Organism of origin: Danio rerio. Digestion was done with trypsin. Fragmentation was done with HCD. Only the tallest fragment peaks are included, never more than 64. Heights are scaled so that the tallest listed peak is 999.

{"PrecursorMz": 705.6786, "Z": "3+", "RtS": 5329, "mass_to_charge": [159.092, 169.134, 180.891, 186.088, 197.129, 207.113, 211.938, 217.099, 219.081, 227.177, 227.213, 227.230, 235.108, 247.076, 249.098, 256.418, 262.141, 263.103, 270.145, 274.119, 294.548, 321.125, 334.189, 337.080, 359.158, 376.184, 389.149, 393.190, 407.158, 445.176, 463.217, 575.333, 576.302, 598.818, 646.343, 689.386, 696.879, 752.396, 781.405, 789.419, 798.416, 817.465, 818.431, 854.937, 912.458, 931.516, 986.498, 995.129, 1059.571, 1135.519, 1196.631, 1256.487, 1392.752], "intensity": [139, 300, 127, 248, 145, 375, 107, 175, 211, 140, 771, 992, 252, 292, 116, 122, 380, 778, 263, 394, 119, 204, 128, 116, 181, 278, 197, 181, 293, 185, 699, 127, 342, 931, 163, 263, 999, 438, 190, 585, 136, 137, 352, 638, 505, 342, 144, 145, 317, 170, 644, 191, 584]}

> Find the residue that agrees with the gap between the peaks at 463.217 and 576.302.
It works out to 113.085, which fits leucine or isoleucine (L/I) (residue mass 113.084).

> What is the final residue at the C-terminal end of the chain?
Lysine (K)

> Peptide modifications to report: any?
No, nothing to report.

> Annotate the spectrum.
* 262.14 = y2 +DK
* 376.18 = y3 +N
* 463.22 = y4 +S
* 576.30 = y5 +L
* 689.39 = y6 +L
* 818.43 = y7 +E
* 931.52 = y8 +L
* 1059.57 = y9 +Q
* 1196.63 = y10 +H
* 598.82 = y10++
* 1392.75 = y12 +PV
* 696.88 = y12++
* 789.42 = y14++ +GQ
* 854.94 = y15++ +M
* 912.46 = y16++ +D
* 407.16 = b4
* 359.16 = y3-NH3
* 752.40 = y13-NH3++
* 274.12 = b3-H2O
* 389.15 = b4-H2O
* 169.13 = internal PV-CO
* 186.09 = internal GQ
* 197.13 = internal PV
* 207.11 = internal SF-CO
* 217.10 = internal SF-H2O
* 219.08 = internal DM-CO
* 227.18 = internal LL
* 235.11 = internal SF
* 247.08 = internal DM
* 263.10 = internal FD
* 334.19 = internal PVH
* 575.33 = internal PVHQL

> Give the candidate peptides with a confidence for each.
GSFDMGQPVHQLELLSNDK
ID confidence: confident